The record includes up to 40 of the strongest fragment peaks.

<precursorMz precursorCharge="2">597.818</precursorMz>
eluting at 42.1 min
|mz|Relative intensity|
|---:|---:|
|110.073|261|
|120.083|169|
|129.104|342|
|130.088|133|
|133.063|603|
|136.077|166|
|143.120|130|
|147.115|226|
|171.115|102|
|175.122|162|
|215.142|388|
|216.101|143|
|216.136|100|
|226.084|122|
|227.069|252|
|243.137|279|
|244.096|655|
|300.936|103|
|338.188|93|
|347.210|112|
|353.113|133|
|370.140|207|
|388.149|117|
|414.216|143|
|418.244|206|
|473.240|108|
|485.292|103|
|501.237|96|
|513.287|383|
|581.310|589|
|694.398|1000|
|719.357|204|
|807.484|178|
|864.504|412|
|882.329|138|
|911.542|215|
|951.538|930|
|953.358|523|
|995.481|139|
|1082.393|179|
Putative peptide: DQSGIIYAATR (almost certain, 99%)
Chemical formula: C51H83N15O18; Calculated mass: 1193.6041 Da; Explained intensity: 54%; Cleavages seen: 8 of 10; Neutral mass: 1193.621 Da
Assignments: 136.077 = imm Y, 143.120 = internal GI-CO, 171.115 = internal GI, 175.122 = y1, 216.101 = a2, 226.084 = b2-H2O, 227.069 = b2-NH3, 244.096 = b2, 347.210 = y3, 370.140 = b4-H2O, 388.149 = b4, 418.244 = y4, 473.240 = a5, 501.237 = b5, 581.310 = y5, 694.398 = y6, 807.484 = y7, 864.504 = y8, 951.538 = y9

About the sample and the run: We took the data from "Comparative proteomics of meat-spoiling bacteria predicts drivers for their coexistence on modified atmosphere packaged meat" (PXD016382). Recorded for this sample: material: bacterial cells; medium: meat simulation medium; time: exponential growth phase. Enzyme: trypsin. These are HCD spectra acquired on Q Exactive HF-X.